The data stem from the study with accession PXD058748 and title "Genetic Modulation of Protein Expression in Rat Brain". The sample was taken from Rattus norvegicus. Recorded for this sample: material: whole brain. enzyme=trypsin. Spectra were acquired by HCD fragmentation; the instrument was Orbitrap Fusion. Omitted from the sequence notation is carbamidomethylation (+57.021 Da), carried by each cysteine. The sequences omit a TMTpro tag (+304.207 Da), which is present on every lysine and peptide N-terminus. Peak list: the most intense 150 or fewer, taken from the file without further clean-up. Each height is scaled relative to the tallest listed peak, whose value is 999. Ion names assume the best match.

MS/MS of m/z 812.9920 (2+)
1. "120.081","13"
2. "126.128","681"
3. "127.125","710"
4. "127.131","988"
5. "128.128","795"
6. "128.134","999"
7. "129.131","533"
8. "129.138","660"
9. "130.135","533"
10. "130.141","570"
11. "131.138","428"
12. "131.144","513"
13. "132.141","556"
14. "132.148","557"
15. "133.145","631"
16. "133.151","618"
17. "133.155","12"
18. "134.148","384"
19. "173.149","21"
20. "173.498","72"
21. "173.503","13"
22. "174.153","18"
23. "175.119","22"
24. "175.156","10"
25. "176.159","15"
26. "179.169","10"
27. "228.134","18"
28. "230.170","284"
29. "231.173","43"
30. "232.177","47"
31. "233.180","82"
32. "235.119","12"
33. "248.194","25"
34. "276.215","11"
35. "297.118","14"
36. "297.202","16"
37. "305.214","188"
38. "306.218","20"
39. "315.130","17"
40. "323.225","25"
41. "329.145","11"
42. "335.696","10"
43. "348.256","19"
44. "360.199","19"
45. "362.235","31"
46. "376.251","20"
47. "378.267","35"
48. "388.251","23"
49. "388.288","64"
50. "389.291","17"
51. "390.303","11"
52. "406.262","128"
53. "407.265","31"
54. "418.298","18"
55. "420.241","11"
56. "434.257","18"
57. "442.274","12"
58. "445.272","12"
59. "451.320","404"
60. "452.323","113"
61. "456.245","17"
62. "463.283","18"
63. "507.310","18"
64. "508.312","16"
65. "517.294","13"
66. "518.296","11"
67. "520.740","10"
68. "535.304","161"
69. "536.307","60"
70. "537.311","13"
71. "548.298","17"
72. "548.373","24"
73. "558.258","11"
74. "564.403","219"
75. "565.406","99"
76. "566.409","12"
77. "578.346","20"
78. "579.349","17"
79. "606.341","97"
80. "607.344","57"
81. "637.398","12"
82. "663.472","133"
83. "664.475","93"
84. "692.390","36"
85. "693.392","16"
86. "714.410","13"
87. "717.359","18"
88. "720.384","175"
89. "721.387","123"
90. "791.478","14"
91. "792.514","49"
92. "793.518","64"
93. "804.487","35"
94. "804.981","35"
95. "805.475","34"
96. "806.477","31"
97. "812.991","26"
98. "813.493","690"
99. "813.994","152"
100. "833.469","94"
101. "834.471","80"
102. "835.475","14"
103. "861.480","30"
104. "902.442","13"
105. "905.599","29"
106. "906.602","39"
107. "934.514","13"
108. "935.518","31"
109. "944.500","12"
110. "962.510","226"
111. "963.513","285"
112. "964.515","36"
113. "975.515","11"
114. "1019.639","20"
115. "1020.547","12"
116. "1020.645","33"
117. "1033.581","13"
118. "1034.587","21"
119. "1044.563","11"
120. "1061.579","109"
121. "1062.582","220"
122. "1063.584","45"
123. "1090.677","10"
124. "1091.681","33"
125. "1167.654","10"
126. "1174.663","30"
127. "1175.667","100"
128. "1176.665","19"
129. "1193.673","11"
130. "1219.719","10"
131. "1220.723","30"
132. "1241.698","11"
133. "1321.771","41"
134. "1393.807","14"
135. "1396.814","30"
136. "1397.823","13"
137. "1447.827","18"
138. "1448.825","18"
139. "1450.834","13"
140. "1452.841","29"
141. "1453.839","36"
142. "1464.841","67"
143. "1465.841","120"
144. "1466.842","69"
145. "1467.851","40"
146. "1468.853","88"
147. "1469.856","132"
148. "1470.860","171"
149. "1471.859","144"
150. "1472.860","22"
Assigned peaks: y1 451.320; y2 564.403; y3 663.472; y4 792.514; y5 905.599; y6 1019.639; y7 1090.677; y8 1219.719; b1 406.262; b2 535.304; b3 606.341; b4 720.384; b5 833.469; b6 962.510; b7 1061.579; b8 1174.663; y4-NH3²⁺ 388.251; b2-H2O 517.294; b6-H2O 944.500; a1 378.267; a2 507.310; a3 578.346; a4 692.390; a5 805.475; a6 934.514; a7 1033.581; precursor²⁺ 812.991; internal EAN-H2O 297.118; internal EAN 315.130; internal NLEV 456.245; intact tag 305.214; reporter 126.128; reporter 127.125; reporter 127.131; reporter 128.128; reporter 128.134; reporter 129.131; reporter 129.138; reporter 130.135; reporter 130.141; reporter 131.138; reporter 131.144; reporter 132.141; reporter 132.148; reporter 133.145; reporter 133.151; reporter 133.155; reporter 134.148; intact tag iso1 306.218; b1 iso1 407.265; y1 iso1 452.323; b2 iso1 536.307; b2 iso2 537.311; y2 iso1 565.406; y2 iso2 566.409; b3 iso1 607.344; y3 iso1 664.475; a4 iso1 693.392; b4 iso1 721.387; a5 iso1 806.477; b5 iso1 834.471; b5 iso2 835.475
Candidate: TEANLEVLK
Posterior probability: 99%
Other possibilities: none
PTMs: only the fixed ones
Calculated mass: 1623.9693 Da
Error: +0.1 ppm
Explained intensity: 76%
Backbone bonds with an ion: 8 of 8
Species: Rattus norvegicus
Measured neutral mass: 1623.969 Da